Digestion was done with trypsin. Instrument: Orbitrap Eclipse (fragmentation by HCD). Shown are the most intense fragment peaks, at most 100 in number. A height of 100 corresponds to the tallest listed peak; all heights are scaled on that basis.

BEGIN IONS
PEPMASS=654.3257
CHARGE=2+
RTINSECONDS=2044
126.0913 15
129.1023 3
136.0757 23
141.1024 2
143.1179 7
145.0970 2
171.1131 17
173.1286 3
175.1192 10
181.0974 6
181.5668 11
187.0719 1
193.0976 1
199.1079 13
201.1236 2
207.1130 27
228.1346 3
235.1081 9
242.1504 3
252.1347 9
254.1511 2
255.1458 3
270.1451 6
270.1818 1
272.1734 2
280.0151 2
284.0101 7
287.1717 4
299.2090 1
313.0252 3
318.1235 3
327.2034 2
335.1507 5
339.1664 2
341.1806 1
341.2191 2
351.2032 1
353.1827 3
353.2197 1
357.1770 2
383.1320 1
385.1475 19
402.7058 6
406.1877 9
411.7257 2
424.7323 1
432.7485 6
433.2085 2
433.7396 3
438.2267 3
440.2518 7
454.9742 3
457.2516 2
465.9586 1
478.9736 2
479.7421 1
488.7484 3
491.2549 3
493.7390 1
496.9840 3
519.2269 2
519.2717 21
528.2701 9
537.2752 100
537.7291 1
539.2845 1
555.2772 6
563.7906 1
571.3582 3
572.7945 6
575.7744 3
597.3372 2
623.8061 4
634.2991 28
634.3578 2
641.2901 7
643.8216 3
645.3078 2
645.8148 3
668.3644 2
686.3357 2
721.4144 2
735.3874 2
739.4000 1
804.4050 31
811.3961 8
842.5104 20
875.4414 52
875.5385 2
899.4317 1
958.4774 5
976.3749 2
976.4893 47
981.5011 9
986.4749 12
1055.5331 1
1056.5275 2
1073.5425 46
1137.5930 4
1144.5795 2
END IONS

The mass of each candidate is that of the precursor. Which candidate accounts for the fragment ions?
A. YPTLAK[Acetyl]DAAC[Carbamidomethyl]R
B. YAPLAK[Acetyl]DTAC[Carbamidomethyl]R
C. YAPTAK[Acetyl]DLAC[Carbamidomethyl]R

Candidate C.

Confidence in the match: 0.99
Assignments: K(ac)-NH3 immonium (126.0913); Y immonium (136.0757); K(ac) immonium (143.1179); int. PT-CO (171.1131); y1 (175.1192); int. PT-H2O (181.0974); int. PT (199.1079); a2 (207.1130); b2 (235.1081); int. AK[Acetyl] (242.1504); int. APT-H2O (252.1347); int. APT (270.1451); y2-NH3 (318.1235); y2 (335.1507); int. APTA (341.1806); int. AK[Acetyl]D (357.1770); y6 2+ (402.7058); y3 (406.1877); b4 (433.2085); y7 2+ (438.2267); int. PTAK[Acetyl] (440.2518); y8-H2O 2+ (479.7421); y8 2+ (488.7484); y4 (519.2717); y9-H2O 2+ (528.2701); y9 2+ (537.2752); int. PTAK[Acetyl]D (555.2772); y10-H2O 2+ (563.7906); y10 2+ (572.7945); y5 (634.2991); precursor-NH3 2+ (645.8148); int. PTAK[Acetyl]DL (668.3644); y6 (804.4050); y7 (875.4414); y8-H2O (958.4774); y8 (976.4893); y9-H2O (1055.5331); y9 (1073.5425); y10 (1144.5795)